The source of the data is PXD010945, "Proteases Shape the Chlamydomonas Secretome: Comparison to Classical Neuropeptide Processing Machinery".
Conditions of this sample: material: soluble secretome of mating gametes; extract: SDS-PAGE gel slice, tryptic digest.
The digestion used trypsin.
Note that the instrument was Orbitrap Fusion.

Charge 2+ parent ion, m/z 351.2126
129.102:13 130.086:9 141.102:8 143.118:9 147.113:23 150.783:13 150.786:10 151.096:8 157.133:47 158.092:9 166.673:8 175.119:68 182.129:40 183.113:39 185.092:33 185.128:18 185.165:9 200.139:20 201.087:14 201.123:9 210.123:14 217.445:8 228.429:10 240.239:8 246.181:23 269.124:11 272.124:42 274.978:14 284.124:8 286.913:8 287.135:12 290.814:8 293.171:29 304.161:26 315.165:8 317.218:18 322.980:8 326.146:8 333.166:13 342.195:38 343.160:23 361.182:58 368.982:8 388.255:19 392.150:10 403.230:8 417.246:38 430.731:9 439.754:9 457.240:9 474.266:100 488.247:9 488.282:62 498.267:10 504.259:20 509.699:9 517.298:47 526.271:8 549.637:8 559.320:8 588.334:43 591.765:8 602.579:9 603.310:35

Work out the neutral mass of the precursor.
700.411 Da [(m/z − 1.00728) × 2].

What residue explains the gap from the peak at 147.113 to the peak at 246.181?
The difference is 99.068, which corresponds to valine (V), residue mass 99.068.

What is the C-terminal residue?
That is lysine (K).

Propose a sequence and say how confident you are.
  LAEAAVK, very high, 99%

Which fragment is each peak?
y5 (517.298), a2 (157.133), y6 (588.334), y2 (246.181), y1 (147.113), y4 (388.255), y3 (317.218), b2 (185.128), y1-H2O (129.102), y1-NH3 (130.086)

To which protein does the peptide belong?
Guanylate cyclase domain-containing protein (CHLRE_12g535050v5, A0A2K3D535), residues 1950 to 1956; number of other genes with the same peptide: 2.